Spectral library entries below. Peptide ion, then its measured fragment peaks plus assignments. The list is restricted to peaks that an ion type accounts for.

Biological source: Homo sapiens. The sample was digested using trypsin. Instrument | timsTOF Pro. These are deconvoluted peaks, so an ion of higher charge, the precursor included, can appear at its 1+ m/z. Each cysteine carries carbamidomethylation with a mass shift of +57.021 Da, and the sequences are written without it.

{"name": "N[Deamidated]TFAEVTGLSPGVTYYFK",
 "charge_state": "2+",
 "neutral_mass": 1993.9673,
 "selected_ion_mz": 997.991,
 "masses": [348.155,364.150,435.188,457.244,546.213,564.232,620.308,645.291,663.300,721.358,764.342,803.352,916.433,974.495,1021.492,1061.535,1174.609,1231.644,1332.681],
 "heights": [20,27,69,15,18,56,28,14,46,26,13,14,6,100,12,54,6,18,15],
 "assignment": ["FAE internal","b3","b4","y3","b5-H2O","b5","y4","b6-H2O","b6","y5","b7","b8-H2O","b9-H2O","y8","b10","y9","y10","y11","y12"]}
Probability: 99%